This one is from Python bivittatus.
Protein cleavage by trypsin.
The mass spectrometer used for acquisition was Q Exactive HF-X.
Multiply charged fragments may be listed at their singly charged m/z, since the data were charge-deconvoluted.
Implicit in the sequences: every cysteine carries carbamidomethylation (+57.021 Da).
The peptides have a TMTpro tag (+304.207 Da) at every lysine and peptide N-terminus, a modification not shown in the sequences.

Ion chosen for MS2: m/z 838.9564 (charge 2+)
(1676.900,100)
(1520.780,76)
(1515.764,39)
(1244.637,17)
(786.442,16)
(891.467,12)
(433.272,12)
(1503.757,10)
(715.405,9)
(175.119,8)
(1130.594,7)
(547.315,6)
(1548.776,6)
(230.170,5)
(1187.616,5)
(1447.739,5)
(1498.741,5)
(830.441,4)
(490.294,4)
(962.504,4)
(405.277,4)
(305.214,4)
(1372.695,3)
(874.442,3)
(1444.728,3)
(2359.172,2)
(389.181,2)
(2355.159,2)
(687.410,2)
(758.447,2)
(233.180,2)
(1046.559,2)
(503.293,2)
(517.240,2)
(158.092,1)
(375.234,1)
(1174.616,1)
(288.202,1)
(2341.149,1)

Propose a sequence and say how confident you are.
QGGPAAPYQQSLR
Estimated probability: 99%

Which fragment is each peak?
1676.90 is precursor | 1244.64 is y12 | 786.44 is b6 | 891.47 is y7 | 433.27 is b1 | 715.41 is b5 | 175.12 is y1 | 1130.59 is y10 | 547.32 is b3 | 1187.62 is y11 | 830.44 is precursor-NH3(2+) | 490.29 is b2 | 962.50 is y8 | 405.28 is a1 | 305.21 is cleaved tag | 874.44 is y7-NH3 | 389.18 is internal PYQ | 687.41 is a5 | 758.45 is a6 | 1046.56 is b8 | 503.29 is y4 | 517.24 is internal PYQQ | 158.09 is y1-NH3 | 375.23 is y3 | 1174.62 is b9 | 288.20 is y2